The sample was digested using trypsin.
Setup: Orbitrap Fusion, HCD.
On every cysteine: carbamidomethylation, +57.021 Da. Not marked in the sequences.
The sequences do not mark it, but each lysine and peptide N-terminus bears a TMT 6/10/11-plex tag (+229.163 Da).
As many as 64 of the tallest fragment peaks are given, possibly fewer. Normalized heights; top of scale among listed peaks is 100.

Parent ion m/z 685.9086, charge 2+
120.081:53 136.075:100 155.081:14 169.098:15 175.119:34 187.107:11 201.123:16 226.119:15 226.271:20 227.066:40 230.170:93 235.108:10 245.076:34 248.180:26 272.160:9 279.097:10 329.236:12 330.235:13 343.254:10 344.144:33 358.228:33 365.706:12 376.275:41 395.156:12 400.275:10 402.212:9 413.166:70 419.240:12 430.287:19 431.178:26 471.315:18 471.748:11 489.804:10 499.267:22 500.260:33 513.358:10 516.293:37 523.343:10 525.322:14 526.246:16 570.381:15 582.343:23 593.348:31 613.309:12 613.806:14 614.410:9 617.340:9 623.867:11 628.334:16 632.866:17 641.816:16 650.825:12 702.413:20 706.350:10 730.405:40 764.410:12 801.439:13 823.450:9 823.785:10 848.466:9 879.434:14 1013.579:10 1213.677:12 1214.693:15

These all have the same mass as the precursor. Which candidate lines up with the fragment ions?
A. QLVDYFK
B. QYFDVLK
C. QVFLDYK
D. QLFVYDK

Answer: A
Series b and y, matched ions: 8 for A, 3 for B, 3 for C and 4 for D.

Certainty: fairly high, 95%
Peak identities: y1 (376.275), y2 (523.343), y4 (801.439), y6 (1013.579), b1 (358.228), b2 (471.315), b3 (570.381), b5 (848.466), a1 (330.235), imm. F (120.081), imm. Y (136.075), intact tag (230.170)